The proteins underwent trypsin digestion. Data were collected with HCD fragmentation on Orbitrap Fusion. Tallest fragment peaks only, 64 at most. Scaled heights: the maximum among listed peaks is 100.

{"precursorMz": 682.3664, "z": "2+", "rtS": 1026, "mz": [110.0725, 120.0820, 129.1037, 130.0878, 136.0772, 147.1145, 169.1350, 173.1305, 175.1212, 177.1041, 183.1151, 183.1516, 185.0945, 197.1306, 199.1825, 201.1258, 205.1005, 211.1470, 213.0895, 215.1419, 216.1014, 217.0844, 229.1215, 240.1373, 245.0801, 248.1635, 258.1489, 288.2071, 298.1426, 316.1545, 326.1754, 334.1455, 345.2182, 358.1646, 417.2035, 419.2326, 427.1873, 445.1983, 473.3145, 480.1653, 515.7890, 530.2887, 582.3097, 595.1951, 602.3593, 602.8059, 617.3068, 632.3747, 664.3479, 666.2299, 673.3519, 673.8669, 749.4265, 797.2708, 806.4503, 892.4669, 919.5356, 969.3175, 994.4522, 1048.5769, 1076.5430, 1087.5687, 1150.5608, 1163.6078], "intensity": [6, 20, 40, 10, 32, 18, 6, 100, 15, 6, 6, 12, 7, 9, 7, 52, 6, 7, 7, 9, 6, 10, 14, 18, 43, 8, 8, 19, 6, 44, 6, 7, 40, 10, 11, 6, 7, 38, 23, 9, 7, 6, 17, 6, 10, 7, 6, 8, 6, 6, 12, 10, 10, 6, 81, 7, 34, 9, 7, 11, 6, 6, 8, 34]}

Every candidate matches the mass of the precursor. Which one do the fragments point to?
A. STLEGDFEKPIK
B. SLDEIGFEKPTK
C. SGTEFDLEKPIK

Answer: B

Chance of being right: 99%
Fragment matches:
mz,ion
147.11,y1
248.16,y2
345.22,y3
473.31,y4
602.36,y5
749.43,y6
806.45,y7
919.54,y8
1048.58,y9
1163.61,y10
582.31,y10 2+
201.13,b2
316.15,b3
445.20,b4
129.10,y1-H2O
130.09,y1-NH3
515.79,y9-H2O 2+
183.12,b2-H2O
298.14,b3-H2O
427.19,b4-H2O
173.13,a2
417.20,a4
177.10,int(GF-CO)
205.10,int(GF)
217.08,int(DE-CO)
229.12,int(LD)
240.14,int(EK-H2O)
245.08,int(DE)
258.15,int(EK)
334.15,int(GFE)
358.16,int(LDE)
120.08,imm F